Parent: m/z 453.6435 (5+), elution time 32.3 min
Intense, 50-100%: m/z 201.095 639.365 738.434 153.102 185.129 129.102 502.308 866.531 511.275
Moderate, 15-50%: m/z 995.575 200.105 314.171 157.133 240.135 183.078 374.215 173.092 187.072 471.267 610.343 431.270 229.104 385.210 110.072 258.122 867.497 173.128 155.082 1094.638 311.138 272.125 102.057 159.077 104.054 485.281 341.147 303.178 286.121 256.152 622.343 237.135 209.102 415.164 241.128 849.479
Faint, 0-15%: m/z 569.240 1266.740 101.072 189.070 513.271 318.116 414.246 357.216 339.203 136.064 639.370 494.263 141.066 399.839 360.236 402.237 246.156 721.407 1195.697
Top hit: LAEAQAPMGEATVEKVHAAGRK (99%)
Mods: none | Cleavages seen: 14 of 21 | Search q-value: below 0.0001 | From protein: Detergent sensitivity rescuer dtsR2 (Cgl0707, Q8NSG8)
Peaks accounted for: 101.072 = imm. Q | 102.057 = imm. E | 104.054 = imm. M | 110.072 = imm. H | 129.102 = y1-H2O | 157.133 = a2 | 185.129 = b2 | 200.105 = internal AAG | 272.125 = internal AEA | 286.121 = internal PMG | 314.171 = b3 | 357.216 = a4 | 360.236 = y3 | 385.210 = b4 | 414.246 = y4-NH3 | 415.164 = internal PMGE | 431.270 = y4 | 485.281 = y5-NH3 | 502.308 = y5 | 513.271 = b5 | 622.343 = y6-NH3 | 639.370 = y6 | 721.407 = y7-NH3 | 738.434 = y7 | 866.531 = y8 | 995.575 = y9 | 1094.638 = y10 | 1195.697 = y11 | 1266.740 = y12

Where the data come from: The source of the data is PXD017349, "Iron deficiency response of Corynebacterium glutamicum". The sample originates from Corynebacterium glutamicum ATCC 13032. Experimental condition: strain: ATCC 13032; genotype: wild type; material: cells; medium: glucose minimal medium; time: late exponential phase; treatment: regular iron; dose: 36 µM iron. The sample was digested using trypsin. MS instrument: TripleTOF 6600.